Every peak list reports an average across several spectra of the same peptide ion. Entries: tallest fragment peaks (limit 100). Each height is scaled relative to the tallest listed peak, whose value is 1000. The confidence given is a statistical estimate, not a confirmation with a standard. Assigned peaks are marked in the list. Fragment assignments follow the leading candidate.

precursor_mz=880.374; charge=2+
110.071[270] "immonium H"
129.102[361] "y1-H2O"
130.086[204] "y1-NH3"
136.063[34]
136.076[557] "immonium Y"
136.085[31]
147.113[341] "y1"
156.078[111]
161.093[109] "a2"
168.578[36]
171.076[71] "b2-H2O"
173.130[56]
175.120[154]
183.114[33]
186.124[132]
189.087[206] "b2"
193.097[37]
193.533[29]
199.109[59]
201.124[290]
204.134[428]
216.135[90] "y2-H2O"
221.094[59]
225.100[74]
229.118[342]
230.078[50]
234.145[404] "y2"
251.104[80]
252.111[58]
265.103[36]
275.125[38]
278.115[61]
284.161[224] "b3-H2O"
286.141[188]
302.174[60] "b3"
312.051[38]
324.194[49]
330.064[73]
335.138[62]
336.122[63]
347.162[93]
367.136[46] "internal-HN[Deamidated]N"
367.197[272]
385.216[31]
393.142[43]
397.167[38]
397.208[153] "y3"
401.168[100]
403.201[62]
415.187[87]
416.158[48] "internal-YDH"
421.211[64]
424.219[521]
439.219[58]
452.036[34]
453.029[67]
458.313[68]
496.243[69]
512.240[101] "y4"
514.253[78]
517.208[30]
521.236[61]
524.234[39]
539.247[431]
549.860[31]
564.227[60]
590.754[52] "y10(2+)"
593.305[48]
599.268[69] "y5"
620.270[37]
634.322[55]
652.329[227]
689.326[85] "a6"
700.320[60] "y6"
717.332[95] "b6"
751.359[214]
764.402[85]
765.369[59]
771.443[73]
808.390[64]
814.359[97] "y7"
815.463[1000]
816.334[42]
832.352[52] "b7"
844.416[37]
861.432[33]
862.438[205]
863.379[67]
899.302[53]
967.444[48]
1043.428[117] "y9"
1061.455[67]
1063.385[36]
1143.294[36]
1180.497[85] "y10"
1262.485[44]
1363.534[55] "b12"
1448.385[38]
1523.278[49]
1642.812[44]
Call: TSLYDHN[Deamidated]NNTSDYSK 90%; else TSLYDHNN[Deamidated]NTSDYSK 10%
Localization is not certain.
Elemental formula: C73H106N20O31
Theoretical neutral mass: 1758.7333 Da
Bonds covered: 12 of 14
Protein match: Protease 7 (ompT, P09169)
Protein positions: 283-297
Organism: Escherichia coli
Stretches of unproven order: T1-S2, Y4-D5

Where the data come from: Origin (species): Escherichia coli. Fragmentation type: HCD.